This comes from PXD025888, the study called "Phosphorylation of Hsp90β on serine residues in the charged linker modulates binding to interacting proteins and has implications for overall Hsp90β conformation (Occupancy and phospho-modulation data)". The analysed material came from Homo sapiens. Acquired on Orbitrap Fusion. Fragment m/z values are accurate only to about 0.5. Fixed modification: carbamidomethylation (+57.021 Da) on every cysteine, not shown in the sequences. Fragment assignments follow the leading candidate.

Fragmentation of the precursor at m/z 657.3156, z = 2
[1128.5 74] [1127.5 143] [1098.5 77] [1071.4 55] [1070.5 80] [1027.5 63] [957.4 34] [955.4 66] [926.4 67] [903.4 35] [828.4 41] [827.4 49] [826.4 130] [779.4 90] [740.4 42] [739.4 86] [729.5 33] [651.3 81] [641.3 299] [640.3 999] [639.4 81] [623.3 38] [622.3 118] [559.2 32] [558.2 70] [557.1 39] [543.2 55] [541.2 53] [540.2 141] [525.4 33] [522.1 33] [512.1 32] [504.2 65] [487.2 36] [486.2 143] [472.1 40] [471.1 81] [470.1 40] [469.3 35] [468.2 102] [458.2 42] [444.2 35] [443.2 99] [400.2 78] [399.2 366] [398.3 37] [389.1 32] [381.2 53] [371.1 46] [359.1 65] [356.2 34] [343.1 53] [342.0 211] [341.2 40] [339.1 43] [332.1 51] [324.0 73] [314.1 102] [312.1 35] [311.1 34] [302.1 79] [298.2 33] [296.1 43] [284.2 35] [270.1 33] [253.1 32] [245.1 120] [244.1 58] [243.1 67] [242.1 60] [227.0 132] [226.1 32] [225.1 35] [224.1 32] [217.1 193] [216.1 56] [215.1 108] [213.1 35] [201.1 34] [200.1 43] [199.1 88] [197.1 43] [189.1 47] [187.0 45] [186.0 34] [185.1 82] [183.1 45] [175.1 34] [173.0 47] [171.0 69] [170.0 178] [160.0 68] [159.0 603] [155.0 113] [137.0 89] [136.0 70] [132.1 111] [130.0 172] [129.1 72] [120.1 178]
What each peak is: y1 at 155.0; y2 at 302.1; y3 at 399.2; y4 at 486.2; y5 at 543.2; y6 at 640.3; y7 at 739.4; y8 at 826.4; y9 at 955.4; y10 at 1070.5; y11 at 1127.5; b3 at 359.1; y1-H2O at 137.0; y2-H2O at 284.2; y3-H2O at 381.2; y4-H2O at 468.2; y6-H2O at 622.3; b2-NH3 at 227.0; b3-H2O at 341.2; b3-NH3 at 342.0; b4-H2O at 470.1; b4-NH3 at 471.1; b5-H2O at 557.1; Imm-F at 120.1; y3 iso1 at 400.2; y4 iso1 at 487.2; y6 iso1 at 641.3; y7 iso1 at 740.4; y8 iso1 at 827.4; y10 iso1 at 1071.4; y11 iso1 at 1128.5
Putative peptide: WGDESVPGSPFK(+8) (confidence 0.99)
Modifications: a heavy SILAC label on K12 | Theoretical neutral mass: 1312.6179 Da | Mass error: -1.0 ppm | Intensity explained: 46% | Cleavages seen: 11 of 11 | Protein match: Filamin-C (FLNC, Q14315) | Taxon: Homo sapiens | Order not fixed by the main ion series: none